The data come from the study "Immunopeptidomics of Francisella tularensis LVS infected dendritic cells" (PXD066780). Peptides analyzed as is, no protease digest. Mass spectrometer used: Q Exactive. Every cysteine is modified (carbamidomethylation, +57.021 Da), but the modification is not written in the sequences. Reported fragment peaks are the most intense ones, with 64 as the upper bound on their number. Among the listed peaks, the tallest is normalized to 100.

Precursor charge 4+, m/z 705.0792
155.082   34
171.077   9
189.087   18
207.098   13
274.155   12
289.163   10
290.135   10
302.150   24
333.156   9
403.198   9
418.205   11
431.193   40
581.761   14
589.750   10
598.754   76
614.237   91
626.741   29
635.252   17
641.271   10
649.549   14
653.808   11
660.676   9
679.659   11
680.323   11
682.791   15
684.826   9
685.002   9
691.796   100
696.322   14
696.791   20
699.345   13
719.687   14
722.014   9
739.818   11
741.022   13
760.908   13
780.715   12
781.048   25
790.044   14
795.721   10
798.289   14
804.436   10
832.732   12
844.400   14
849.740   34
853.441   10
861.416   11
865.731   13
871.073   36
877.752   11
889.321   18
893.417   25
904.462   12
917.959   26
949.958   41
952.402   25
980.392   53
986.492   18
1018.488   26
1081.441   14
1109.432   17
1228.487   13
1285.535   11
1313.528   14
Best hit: (pyro)-QEM(ox)EKEDRRYNPPIIHQGFQDTS
Estimated confidence: 99%
PTMs: cyclisation to pyroglutamate on the N-terminus and oxidation on M3 | Elemental formula: C120H181N35O42S | Precursor error: +1.9 ppm | Bond coverage: 10 of 22 | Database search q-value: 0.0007 | Source protein: C-C motif chemokine 6 (Ccl6, P27784) | Location: 25-47 | Organism: Mus musculus | Residues the ladder does not order: Q1-D7, R8-N11, P12-I14, T22-S23
Ions assigned: {"y2-H2O+": 189.087, "y2+": 207.098, "b17+++": 722.014, "b11++": 739.818, "b18+++": 741.022, "b19+++": 790.044, "b20+++": 832.732, "b21+++": 871.073, "b7+": 889.321, "b14++": 893.417, "b15++": 949.958, "b16++": 1018.488}